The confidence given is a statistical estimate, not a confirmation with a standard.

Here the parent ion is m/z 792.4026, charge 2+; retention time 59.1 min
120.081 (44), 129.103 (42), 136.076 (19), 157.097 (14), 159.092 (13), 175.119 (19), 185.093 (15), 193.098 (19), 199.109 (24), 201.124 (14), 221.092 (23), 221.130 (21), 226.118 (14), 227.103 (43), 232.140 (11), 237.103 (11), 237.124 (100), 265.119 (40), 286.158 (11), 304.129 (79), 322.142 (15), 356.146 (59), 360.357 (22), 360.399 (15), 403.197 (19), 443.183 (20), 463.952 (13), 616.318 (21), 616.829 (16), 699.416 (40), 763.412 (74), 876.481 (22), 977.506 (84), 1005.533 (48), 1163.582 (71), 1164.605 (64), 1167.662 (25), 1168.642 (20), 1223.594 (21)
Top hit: GYTVWDATSPAFIR
Match confidence: highly likely
Mods: none
Matched intensity: 32%
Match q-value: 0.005
Protein: Type-3 glutamine synthetase (glnA3, Q54WR9)
Location: 151-164
Protein's organism: Dictyostelium discoideum
Precursor neutral mass: 1582.791 Da
Stretches of unproven order: G1-Y2, D6-I13
Assignments: 120.081 (Imm-F) | 136.076 (Imm-Y) | 159.092 (Imm-W) | 175.119 (y(1)) | 193.098 (a(2)) | 221.092 (b(2)) | 304.129 (b(3)-18) | 322.142 (b(3)) | 403.197 (b(4)-18) | 977.506 (y(9)) | 1163.582 (y(10))

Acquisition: The sample was prepared from Dictyostelium discoideum. The digesting enzyme was trypsin. For these measurements the instrument was Q Exactive and fragmentation was done by HCD.